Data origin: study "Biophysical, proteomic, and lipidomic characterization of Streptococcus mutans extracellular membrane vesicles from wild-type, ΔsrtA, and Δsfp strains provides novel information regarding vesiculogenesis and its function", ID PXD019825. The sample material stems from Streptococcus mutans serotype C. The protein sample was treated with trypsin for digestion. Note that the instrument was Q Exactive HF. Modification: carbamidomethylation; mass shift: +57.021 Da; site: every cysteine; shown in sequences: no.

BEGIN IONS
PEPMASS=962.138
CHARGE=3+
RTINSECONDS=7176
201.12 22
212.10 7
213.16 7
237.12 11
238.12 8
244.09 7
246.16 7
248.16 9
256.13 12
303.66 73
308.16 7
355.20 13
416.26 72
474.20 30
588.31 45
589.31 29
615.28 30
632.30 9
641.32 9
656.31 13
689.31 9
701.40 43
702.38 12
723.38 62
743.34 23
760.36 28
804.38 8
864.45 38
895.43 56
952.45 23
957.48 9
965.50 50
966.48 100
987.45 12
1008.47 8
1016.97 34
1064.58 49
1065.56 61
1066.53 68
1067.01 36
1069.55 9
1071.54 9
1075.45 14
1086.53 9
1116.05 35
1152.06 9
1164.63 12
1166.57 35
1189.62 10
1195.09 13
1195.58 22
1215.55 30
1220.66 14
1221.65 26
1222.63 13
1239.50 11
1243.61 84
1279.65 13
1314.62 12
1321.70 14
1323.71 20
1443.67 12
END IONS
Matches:
1. QIENFQPN(deam)FDVTETGVVTYIGDGIAR (confidence 0.25)
2. QIEN(deam)FQPNFDVTETGVVTYIGDGIAR (confidence 0.05)
3. none of these (confidence 0.70)
The fragments leave the site open.
Peaks accounted for for the leading candidate:
- 246.16: y(2)
- 416.26: y(4)
- 588.31: y(6)
- 615.28: b(5)-NH3
- 632.30: b(5)
- 701.40: y(7)
- 743.34: b(6)-NH3
- 760.36: b(6)
- 864.45: y(8)
- 965.50: y(9)
- 1064.58: y(10)
- 1220.66: y(12)
- 1321.70: y(13)